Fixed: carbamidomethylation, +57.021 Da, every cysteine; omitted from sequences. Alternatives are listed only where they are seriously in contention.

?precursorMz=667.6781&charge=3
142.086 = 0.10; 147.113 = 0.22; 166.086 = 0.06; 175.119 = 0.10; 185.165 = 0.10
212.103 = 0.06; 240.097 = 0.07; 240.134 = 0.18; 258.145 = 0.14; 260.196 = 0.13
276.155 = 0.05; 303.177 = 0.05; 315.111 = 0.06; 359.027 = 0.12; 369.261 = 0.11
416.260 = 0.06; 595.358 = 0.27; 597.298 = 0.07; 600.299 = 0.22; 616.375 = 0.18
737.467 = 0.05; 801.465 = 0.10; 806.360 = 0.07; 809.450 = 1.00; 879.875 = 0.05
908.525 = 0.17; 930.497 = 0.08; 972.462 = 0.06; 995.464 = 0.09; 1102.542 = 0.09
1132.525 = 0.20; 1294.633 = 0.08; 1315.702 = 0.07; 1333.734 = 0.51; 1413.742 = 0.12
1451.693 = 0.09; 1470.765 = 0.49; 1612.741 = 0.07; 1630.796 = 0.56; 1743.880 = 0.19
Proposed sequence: no confident match
Neutral mass: 2000.012 Da

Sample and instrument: Taxonomy: Homo sapiens. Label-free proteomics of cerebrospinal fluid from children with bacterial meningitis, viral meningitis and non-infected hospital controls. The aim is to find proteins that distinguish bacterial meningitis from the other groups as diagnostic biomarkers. Recorded for this sample: material: cerebrospinal fluid. The enzyme used for digestion was trypsin. The data come from Q Exactive. The peak lists were processed by MaxQuant, which moves fragments of known charge to their 1+ m/z.